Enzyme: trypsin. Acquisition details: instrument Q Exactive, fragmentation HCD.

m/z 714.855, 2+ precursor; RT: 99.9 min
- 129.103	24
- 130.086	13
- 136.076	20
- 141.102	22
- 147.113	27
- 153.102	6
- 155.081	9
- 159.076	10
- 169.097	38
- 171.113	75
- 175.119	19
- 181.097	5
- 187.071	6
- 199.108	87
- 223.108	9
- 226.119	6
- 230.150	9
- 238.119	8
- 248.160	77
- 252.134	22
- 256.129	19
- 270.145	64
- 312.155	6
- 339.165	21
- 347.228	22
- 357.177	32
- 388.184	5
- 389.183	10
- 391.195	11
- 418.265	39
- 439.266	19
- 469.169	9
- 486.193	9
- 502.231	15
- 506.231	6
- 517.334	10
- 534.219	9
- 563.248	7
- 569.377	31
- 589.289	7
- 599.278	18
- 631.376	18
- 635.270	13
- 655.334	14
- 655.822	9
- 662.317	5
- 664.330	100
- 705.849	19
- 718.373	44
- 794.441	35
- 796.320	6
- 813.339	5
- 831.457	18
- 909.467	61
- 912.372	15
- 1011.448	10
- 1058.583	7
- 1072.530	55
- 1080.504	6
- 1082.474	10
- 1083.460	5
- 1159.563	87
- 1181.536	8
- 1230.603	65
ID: SPASYEYNVAVTK, 98%
Mods: none; Chemical formula: C64H97N15O22; Theoretical neutral mass: 1427.6933 Da; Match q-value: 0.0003; Measured neutral mass: 1427.695 Da; Order taken from the database: S1-A3, S4-E6
Assignments:
- 129.103	24 (y1-H2O)
- 130.086	13 (y1-NH3)
- 136.076	20 (imm(Y))
- 141.102	22 (unknown)
- 147.113	27 (y1)
- 153.102	6 (unknown)
- 155.081	9 (unknown)
- 159.076	10 (unknown)
- 169.097	38 (unknown)
- 171.113	75 (unknown)
- 175.119	19 (unknown)
- 181.097	5 (unknown)
- 187.071	6 (unknown)
- 199.108	87 (unknown)
- 223.108	9 (unknown)
- 226.119	6 (unknown)
- 230.150	9 (y2-H2O)
- 238.119	8 (b3-H2O)
- 248.160	77 (y2)
- 252.134	22 (unknown)
- 256.129	19 (b3)
- 270.145	64 (unknown)
- 312.155	6 (unknown)
- 339.165	21 (unknown)
- 347.228	22 (y3)
- 357.177	32 (unknown)
- 388.184	5 (unknown)
- 389.183	10 (unknown)
- 391.195	11 (unknown)
- 418.265	39 (y4)
- 439.266	19 (unknown)
- 469.169	9 (unknown)
- 486.193	9 (unknown)
- 502.231	15 (unknown)
- 506.231	6 (internal EYNV)
- 517.334	10 (y5)
- 534.219	9 (unknown)
- 563.248	7 (unknown)
- 569.377	31 (unknown)
- 589.289	7 (unknown)
- 599.278	18 (unknown)
- 631.376	18 (y6)
- 635.270	13 (b6)
- 655.334	14 (unknown)
- 655.822	9 (unknown)
- 662.317	5 (unknown)
- 664.330	100 (unknown)
- 705.849	19 (precursor-H2O²⁺)
- 718.373	44 (unknown)
- 794.441	35 (y7)
- 796.320	6 (unknown)
- 813.339	5 (unknown)
- 831.457	18 (unknown)
- 909.467	61 (unknown)
- 912.372	15 (b8)
- 1011.448	10 (b9)
- 1058.583	7 (unknown)
- 1072.530	55 (unknown)
- 1080.504	6 (unknown)
- 1082.474	10 (b10)
- 1083.460	5 (b10 13C)
- 1159.563	87 (unknown)
- 1181.536	8 (b11)
- 1230.603	65 (unknown)